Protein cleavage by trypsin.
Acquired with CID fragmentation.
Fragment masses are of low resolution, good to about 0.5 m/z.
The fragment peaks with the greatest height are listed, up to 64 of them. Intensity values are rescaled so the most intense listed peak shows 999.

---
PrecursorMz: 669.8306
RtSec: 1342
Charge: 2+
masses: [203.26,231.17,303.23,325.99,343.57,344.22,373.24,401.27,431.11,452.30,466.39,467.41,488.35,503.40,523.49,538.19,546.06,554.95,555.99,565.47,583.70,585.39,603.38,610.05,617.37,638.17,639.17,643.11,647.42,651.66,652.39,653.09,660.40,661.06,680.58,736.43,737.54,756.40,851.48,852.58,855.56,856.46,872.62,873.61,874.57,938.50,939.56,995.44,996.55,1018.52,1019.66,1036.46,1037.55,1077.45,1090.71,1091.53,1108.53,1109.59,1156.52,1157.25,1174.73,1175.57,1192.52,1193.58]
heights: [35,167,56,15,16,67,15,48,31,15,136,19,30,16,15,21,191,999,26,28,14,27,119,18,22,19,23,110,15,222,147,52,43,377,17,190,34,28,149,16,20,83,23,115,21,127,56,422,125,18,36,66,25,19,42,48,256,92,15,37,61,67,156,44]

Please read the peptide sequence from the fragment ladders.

Precursor at m/z 669.8306 and 2+, hence neutral mass 1337.647 Da.

Starting from water plus a proton (19.018), the y series reads from the C-terminus:
y ion 303.23: +284.21 = a gap, perhaps F + H, or H + M(+15.99), or K/Q + R
y ion 466.39: +163.16 = Y
y ion 565.47: +99.08 = V
y ion 736.43: +170.96 = a gap, perhaps G + N
y ion 851.48: +115.05 = D
y ion 938.50: +87.02 = S
y ion 995.44: +56.94 = G
y ion 1108.53: +113.09 = L/I
MH+ - last y ion: 230.12 = a gap, perhaps D + D, or E + T, or M + V

From the N-terminus, the b series, with one proton (1.007) as its origin:
b2 231.17: +230.16 = a gap, perhaps D + D, or E + T, or M + V
b3 344.22: +113.05 = L/I
b4 401.27: +57.05 = G
b5 488.35: +87.08 = S
b6 603.38: +115.03 = D
b7 660.40: +57.02 = G
b9 873.61: +213.21 = a gap, perhaps G + R, or N + V
b10 1036.46: +162.85 = Y
b ion 1192.52: +156.06 = a gap, perhaps R, or G + V
The gap from the last b ion to the whole peptide (MH+, less water) is 128.12, which corresponds to K/Q

The complement of y 565.47 lies 113.79 from b 660.40: N

The steps fix [gap 230.16]LGSDGNVY[gap 156.06](K/Q), where a mass stands for residues that they leave open. L = Leu or Ile.

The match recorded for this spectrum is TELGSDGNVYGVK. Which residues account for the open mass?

230.16: TE, 230.090 by calculation
156.06: GV, 156.090 by calculation
Peptide mass: 1337.646 Da (calculated).

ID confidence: 0.99
Peak labels:
- 203.26: a2+
- 231.17: b2+
- 303.23: y3+
- 344.22: b3+
- 401.27: b4+
- 466.39: y4+
- 467.41: y4+ 13C
- 488.35: b5+
- 546.06: y11-H2O++
- 554.95: y11++
- 565.47: y5+
- 585.39: b6-H2O+
- 603.38: b6+
- 660.40: b7+
- 661.06: parent-H2O++
- 736.43: y7+
- 737.54: y7+ 13C
- 756.40: b8-H2O+
- 851.48: y8+
- 852.58: y8+ 13C
- 855.56: b9-H2O+
- 856.46: b9-NH3+
- 873.61: b9+
- 874.57: b9+ 13C
- 938.50: y9+
- 939.56: y9+ 13C
- 995.44: y10+
- 996.55: y10+ 13C
- 1018.52: b10-H2O+
- 1036.46: b10+
- 1037.55: b10+ 13C
- 1090.71: y11-H2O+
- 1091.53: y11-NH3+
- 1108.53: y11+
- 1109.59: y11+ 13C
- 1175.57: b12-NH3+
- 1192.52: b12+
- 1193.58: b12+ 13C